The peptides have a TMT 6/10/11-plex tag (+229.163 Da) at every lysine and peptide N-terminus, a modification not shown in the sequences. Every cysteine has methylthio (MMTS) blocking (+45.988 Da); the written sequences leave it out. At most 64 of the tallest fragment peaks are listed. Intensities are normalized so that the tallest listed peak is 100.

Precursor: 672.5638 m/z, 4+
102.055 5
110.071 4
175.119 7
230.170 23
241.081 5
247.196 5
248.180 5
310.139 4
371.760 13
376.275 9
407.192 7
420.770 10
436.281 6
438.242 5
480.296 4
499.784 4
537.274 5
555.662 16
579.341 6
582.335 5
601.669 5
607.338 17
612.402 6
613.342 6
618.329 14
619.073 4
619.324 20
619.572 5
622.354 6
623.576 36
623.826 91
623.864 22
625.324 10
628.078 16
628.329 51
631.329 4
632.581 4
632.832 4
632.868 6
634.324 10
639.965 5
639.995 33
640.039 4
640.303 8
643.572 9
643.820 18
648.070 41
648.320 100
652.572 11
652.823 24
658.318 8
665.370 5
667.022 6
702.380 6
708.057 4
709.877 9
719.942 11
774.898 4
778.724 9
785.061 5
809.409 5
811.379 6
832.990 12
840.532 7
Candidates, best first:
- TASETRS(ph)EGS(ph)EYEEIPKR (confidence 0.75)
- TASET(ph)RSEGS(ph)EYEEIPKR (confidence 0.05)
Measured neutral mass: 2686.226 Da
Annotated peaks for the leading candidate:
Imm-E: 102.055
y1: 175.119
intact tag: 230.170
y4++: 371.760
y5++: 436.281
b6++: 438.242
b8-H3PO4++: 537.274
y7++: 582.335
y3-NH3: 612.402
b4: 618.329
precursor-H3PO4++++: 648.070
precursor-H3PO4++++ 13C: 648.320
y10-H3PO4++: 709.877

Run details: The sample was taken from Mus musculus. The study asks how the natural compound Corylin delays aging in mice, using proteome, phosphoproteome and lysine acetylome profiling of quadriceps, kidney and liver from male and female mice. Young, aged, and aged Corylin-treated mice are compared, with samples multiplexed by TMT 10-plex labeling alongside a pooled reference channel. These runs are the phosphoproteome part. Recorded for this sample: strain: C57BL/6J; material: quadriceps muscle; extract: TiO2 phosphopeptide enrichment (acetyl-lysine flow-through); sex: female; mixed groups: young, aged, aged + Corylin, pooled reference. The enzyme used for digestion was trypsin. MS/MS acquired on Orbitrap Fusion Lumos.